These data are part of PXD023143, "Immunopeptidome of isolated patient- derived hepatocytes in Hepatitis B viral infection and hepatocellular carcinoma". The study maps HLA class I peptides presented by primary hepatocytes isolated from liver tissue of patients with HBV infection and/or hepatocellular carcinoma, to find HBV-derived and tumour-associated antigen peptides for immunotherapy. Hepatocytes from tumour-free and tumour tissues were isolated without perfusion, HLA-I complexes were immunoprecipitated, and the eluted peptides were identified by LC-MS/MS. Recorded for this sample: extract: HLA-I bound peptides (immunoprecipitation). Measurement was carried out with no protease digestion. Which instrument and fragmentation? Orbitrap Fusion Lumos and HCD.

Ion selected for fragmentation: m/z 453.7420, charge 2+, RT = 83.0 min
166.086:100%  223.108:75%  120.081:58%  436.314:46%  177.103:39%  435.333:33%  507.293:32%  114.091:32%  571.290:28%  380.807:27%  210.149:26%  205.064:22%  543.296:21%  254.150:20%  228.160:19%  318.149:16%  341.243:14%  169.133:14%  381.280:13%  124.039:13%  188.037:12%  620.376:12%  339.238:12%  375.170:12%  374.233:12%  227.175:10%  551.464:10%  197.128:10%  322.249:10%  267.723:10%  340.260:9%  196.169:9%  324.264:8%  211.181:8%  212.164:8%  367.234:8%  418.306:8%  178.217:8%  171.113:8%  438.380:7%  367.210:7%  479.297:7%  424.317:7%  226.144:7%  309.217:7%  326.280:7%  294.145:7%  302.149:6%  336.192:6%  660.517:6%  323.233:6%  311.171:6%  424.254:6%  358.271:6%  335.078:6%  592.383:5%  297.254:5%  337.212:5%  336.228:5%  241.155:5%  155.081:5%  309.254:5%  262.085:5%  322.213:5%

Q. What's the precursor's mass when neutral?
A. Multiplying (m/z − 1.00728) by 2 gives a neutral mass of 905.469 Da.

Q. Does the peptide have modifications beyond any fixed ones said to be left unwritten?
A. Yes. Mods: oxidation on M2.

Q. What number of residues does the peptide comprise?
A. The peptide has 9 residues.

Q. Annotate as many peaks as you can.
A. 166.086 -> y1 | 223.108 -> y2 | 336.192 -> y3 | 205.064 -> b2 | 318.149 -> b3 | 375.170 -> b4 | 571.290 -> b6 | 254.150 -> b3-CH4SO | 311.171 -> b4-CH4SO | 507.293 -> b6-CH4SO | 620.376 -> b7-CH4SO | 543.296 -> a6 | 367.234 -> int IGPV | 120.081 -> imm. F

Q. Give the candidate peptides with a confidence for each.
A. GM(+15.99)IGPVIGF
Assignment confidence: confident, 99%
Lower-ranked matches: none

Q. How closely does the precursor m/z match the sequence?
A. The error is +1.5 ppm, given a calculated m/z of 453.7413.

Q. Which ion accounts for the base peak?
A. You are looking at y1 at m/z 166.086, which corresponds to the last residue (F), charge 1+.

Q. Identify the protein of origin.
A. Solute carrier organic anion transporter family member 1B3 (SLCO1B3, Q9NPD5), residues 216 to 224.